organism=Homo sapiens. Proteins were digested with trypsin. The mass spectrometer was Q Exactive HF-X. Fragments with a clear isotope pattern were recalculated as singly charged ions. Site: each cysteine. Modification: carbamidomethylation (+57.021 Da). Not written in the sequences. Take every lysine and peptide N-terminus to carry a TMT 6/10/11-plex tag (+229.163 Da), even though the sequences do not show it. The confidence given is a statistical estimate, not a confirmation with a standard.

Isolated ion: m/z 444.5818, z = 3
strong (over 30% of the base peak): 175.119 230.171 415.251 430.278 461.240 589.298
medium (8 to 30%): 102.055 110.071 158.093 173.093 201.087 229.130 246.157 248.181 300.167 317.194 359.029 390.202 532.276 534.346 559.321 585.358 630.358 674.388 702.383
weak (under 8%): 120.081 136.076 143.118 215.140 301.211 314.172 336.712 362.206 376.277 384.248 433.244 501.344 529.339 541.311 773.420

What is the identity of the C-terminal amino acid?
Arginine (R).

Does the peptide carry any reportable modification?
No, there is none to report.

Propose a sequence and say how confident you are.
#1 CAAGLAELAAR | secure, 99%

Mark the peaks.
102.055,imm E
158.093,y1-NH3
173.093,int. AE-CO
175.119,y1
201.087,int. AE
229.130,y2-NH3
230.171,whole tag
246.157,y2
300.167,y3-NH3
314.172,int. LAE
317.194,y3
362.206,a1
390.202,b1
430.278,y4
433.244,a2
461.240,b2
532.276,b3
541.311,y5-H2O
559.321,y5
589.298,b4
630.358,y6
674.388,a5
702.383,b5
773.420,b6

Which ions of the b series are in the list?
b1, b2, b3, b4, b5 and b6.

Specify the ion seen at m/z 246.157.
m/z 246.157 is y2: the last 2 residues (AR), charge 1+.

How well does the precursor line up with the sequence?
+0.4 ppm, based on a calculated m/z of 444.5816.